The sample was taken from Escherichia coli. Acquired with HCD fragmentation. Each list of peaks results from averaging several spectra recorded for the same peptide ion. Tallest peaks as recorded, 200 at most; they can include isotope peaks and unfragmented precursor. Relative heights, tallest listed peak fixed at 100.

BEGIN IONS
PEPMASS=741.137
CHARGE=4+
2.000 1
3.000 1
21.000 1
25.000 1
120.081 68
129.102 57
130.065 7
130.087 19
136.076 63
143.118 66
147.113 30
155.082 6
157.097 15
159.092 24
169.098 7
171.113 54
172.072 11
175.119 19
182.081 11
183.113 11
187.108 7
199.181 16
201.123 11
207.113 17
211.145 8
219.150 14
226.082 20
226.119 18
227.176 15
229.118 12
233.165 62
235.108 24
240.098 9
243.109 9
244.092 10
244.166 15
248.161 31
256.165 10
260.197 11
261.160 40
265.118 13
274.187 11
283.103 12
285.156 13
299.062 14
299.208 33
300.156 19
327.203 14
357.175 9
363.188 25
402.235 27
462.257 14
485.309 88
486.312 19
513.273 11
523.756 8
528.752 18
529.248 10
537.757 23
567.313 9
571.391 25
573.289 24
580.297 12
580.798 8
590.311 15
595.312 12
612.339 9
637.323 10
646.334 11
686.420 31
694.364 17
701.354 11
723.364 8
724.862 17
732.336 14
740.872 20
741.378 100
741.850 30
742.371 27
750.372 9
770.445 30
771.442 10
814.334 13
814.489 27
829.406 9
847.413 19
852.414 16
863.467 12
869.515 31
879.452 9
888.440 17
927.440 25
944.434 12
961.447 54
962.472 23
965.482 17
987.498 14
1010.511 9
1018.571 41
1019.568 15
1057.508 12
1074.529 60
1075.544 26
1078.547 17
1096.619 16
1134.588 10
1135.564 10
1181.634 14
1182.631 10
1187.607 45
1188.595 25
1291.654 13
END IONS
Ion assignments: 147.11 [y_1], 248.16 [y_2], 363.19 [y_3], 462.26 [y_4], 590.31 [y_5], 847.41 [y_7], 961.45 [y_8], 1074.53 [y_9], 537.76 [y_9 2+], 1187.61 [y_10], 1181.63 [y_22 2+], 171.11 [b_2], 327.20 [b_4], 1291.65 [b_14], 646.33 [b_14 2+], 852.41 [b_18 2+], 129.10 [y_1-H2O], 130.09 [y_1-NH3], 573.29 [y_5-NH3], 701.35 [y_6-NH3], 829.41 [y_7-H2O], 944.43 [y_8-NH3], 1057.51 [y_9-NH3], 528.75 [y_9-H2O 2+], 637.32 [b_14-H2O 2+], 879.45 [b_19-NH3 2+], 143.12 [a_2], 299.21 [a_4], 285.16 [LGN internal], 357.18 [LNE internal], 529.25 [y_9-H2O 2+ 13C], 1075.54 [y_9 13C], 1188.60 [y_10 13C]
Hits: {"GLGVSGEAEGHALLLGNQALLNEQQVDTK": "99%"}
Modifications: none; Formula: C126H209N37O45; Calculated mass: 2960.5203 Da; Backbone bonds with an ion: 14 of 28; Residues whose order the peaks leave open: G1-L2, G3-V4, S5-E7, A8-L14, L15-Q18, E23-Q24